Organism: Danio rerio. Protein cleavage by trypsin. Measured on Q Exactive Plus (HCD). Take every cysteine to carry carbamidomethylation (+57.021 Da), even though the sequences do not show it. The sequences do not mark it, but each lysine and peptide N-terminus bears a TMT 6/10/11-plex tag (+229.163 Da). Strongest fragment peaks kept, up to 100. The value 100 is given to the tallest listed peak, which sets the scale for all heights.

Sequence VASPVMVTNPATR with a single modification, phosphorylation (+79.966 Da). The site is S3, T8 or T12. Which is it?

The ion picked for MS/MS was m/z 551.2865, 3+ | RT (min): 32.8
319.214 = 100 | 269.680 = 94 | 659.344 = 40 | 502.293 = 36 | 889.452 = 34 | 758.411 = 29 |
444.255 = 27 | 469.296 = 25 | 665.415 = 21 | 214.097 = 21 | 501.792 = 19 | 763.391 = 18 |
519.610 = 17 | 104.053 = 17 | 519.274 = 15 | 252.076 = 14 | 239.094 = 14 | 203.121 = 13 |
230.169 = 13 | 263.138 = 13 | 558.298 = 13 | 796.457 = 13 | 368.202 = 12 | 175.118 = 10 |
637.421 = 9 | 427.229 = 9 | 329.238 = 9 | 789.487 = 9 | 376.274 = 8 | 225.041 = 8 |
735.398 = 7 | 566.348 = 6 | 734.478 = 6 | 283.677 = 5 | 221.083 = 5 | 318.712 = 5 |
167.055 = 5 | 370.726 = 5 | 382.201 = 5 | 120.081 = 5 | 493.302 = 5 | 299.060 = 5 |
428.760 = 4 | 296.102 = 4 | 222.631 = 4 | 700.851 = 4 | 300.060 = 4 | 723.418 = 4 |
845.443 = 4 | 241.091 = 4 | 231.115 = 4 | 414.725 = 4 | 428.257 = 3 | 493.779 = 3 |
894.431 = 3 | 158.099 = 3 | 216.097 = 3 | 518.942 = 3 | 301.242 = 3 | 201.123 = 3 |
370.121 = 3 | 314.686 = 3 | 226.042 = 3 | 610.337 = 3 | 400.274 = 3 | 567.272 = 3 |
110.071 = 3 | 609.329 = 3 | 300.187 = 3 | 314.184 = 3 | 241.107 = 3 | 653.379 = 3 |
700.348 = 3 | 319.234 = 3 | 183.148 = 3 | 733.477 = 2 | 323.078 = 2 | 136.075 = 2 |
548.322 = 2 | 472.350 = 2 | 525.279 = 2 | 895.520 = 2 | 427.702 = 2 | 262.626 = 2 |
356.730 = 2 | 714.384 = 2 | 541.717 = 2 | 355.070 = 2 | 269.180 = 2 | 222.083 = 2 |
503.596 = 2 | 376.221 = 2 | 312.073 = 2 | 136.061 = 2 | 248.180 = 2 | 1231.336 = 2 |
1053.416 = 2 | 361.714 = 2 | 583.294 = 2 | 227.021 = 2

There is a fit between y6+ at 659.344, y7+ at 758.411 and y8+ at 889.452 and S3, and none between y6+ at 659.344, y7+ at 758.411 and y8+ at 889.452 and T8. Looking at y6+ at 659.344, y7+ at 758.411 and y8+ at 889.452, the match is with S3, not with T12. VAS[+79.9663]PVMVTNPATR, modified at S3.

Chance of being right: 99%
Fragment annotation: 104.053 is imm. M; 175.118 is y1+; 222.631 is y4++; 230.169 is tag ion; 301.242 is a1+; 329.238 is b1+; 400.274 is b2+; 427.229 is y4-NH3+; 444.255 is y4+; 469.296 is b3-H3PO4+; 558.298 is y5+; 566.348 is b4-H3PO4+; 567.272 is b3+; 659.344 is y6+; 665.415 is b5-H3PO4+; 735.398 is a5+; 758.411 is y7+; 763.391 is b5+; 796.457 is b6-H3PO4+; 889.452 is y8+; 894.431 is b6+; 895.520 is b7-H3PO4+